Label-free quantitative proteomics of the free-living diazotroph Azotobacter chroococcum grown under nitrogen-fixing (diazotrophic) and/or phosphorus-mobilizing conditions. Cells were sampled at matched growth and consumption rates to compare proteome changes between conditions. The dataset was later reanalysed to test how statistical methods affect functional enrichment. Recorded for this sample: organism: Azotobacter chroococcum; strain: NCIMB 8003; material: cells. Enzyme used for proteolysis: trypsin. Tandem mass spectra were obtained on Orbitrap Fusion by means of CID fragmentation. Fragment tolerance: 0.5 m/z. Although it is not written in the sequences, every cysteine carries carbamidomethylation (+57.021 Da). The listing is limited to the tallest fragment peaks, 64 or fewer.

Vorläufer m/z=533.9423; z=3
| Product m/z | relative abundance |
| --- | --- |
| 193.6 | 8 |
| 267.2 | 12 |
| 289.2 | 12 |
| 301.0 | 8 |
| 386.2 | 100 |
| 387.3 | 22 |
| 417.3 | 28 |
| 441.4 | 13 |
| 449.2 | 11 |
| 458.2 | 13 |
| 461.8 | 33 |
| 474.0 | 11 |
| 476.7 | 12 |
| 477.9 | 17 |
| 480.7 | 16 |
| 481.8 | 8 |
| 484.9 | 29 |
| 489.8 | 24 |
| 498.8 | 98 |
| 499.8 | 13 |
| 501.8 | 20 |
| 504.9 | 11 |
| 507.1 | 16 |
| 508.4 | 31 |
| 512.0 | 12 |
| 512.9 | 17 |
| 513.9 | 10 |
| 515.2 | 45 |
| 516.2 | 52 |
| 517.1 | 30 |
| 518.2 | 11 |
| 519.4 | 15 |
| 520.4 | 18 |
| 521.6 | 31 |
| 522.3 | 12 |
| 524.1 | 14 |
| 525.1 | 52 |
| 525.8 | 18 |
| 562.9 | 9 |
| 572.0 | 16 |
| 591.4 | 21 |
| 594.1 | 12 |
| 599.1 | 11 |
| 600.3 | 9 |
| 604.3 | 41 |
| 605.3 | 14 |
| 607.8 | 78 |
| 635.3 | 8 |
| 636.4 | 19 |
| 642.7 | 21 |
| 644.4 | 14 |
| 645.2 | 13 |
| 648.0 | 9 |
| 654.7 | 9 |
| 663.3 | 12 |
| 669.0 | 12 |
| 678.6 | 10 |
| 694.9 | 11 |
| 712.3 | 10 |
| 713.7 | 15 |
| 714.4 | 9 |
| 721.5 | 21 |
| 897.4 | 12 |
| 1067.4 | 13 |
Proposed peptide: ASGLSTHGGEVAFPGGR, 99%
Mods: none
Elemental formula: C68H106N22O23
Calculated mass: 1598.7801 Da
Explained intensity: 44%
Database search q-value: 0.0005
Measured neutral mass: 1598.805 Da
Residues whose order the peaks leave open: A1-S2, G3-H7, G8-E10
Interpreted peaks:
* 289.2 = y3
* 386.2 = y4
* 387.3 = y4 13C
* 449.2 = b10++
* 474.0 = y10++
* 489.8 = b11-H2O++
* 498.8 = b11++
* 515.2 = y5-H2O
* 516.2 = y5-NH3
* 604.3 = y6
* 605.3 = y6 13C
* 607.8 = b13++
* 636.4 = y13++ or b7-H2O
* 713.7 = b16++
* 721.5 = y15++
* 897.4 = b10
* 1067.4 = b12